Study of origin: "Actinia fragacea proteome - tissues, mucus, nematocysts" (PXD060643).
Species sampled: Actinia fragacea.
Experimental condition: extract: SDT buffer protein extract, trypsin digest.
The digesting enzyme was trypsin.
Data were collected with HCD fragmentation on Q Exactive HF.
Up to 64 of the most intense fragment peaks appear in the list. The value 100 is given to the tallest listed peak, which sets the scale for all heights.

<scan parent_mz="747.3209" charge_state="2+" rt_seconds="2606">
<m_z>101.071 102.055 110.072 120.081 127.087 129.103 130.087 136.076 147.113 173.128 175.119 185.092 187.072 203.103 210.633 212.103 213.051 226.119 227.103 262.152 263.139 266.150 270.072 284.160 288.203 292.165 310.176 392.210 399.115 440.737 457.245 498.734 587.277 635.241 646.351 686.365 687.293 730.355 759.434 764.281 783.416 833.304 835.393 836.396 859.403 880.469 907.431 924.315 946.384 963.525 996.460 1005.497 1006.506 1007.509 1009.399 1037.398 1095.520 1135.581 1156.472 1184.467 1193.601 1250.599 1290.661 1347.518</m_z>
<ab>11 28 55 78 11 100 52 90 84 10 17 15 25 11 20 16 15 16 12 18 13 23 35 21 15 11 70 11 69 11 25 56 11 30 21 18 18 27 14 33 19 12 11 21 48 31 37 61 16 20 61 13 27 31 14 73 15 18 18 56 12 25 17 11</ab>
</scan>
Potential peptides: {"DN[Ammonia-loss]GEVHEC[Carbamidomethyl]LFYK": "moderate, 75%"}
Measured neutral mass: 1492.627 Da
Assigned peaks:
m/z 102.055: imm. E
m/z 110.072: imm. H
m/z 120.081: imm. F
m/z 129.103: y(1)-H2O
m/z 130.087: y(1)-NH3
m/z 136.076: imm. Y
m/z 147.113: y(1)
m/z 187.072: int(GE)
m/z 213.051: b(2)
m/z 270.072: b(3)
m/z 292.165: y(2)-H2O
m/z 310.176: y(2)
m/z 399.115: b(4)
m/z 457.245: y(3)
m/z 498.734: y(7)^2+
m/z 635.241: b(6)
m/z 730.355: y(5)
m/z 764.281: b(7)
m/z 859.403: y(6)
m/z 924.315: b(8)
m/z 996.460: y(7)
m/z 1009.399: a(9)
m/z 1037.398: b(9)
m/z 1095.520: y(8)
m/z 1156.472: a(10)
m/z 1184.467: b(10)
m/z 1347.518: b(11)